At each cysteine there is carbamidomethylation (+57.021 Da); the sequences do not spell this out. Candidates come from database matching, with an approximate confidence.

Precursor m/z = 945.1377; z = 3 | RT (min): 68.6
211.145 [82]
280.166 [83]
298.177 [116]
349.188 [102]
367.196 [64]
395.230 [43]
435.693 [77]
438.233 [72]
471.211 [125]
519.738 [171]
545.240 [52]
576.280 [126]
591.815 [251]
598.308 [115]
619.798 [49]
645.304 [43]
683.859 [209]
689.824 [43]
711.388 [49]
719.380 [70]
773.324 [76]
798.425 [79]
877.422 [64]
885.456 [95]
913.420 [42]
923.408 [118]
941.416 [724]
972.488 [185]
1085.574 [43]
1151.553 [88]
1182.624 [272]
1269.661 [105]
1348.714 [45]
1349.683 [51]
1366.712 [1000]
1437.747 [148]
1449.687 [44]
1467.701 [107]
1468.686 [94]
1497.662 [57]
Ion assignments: int(PL) = 211.145, int(PLS-H2O) = 280.166, int(PLS) = 298.177, int(PSPL) = 395.230, b6 = 545.240, y12++ = 591.815, y6 = 598.308, y14++ = 683.859, y7 = 711.388, y15++ = 719.380, b10 = 773.324, y8 = 798.425, b12-CH4SO = 877.422, y9 = 885.456, a12 = 913.420, b12-H2O = 923.408, b12 = 941.416, y10 = 972.488, y11 = 1085.574, b14 = 1151.553, y12 = 1182.624, y13 = 1269.661, y14-NH3 = 1349.683, y14 = 1366.712, y15 = 1437.747, b18-H2O = 1449.687, b18 = 1467.701
Candidates, best first:
- PGTM(+15.99)AAGGGGPAPLSSAAPSPLSSSLGTAGHR (prob. 90%)
Modifications: oxidation on M4; Elemental formula: C118H193N37O42S; Calculated monoisotopic mass: 2832.3825 Da; Protein: SH3 domain-containing kinase-binding protein 1 (SH3KBP1, Q96B97); Protein positions: 553-584; Neutral mass: 2832.391 Da; Order not fixed by the main ion series: P1-A6, P11-A12, P13-L14, S15-A17, G27-R32

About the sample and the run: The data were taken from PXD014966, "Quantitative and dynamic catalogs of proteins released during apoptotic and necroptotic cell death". organism=Homo sapiens. Experimental condition: time: 7 h; method: label-free. Protein digestion was performed with trypsin. Precursor fragmentation: HCD.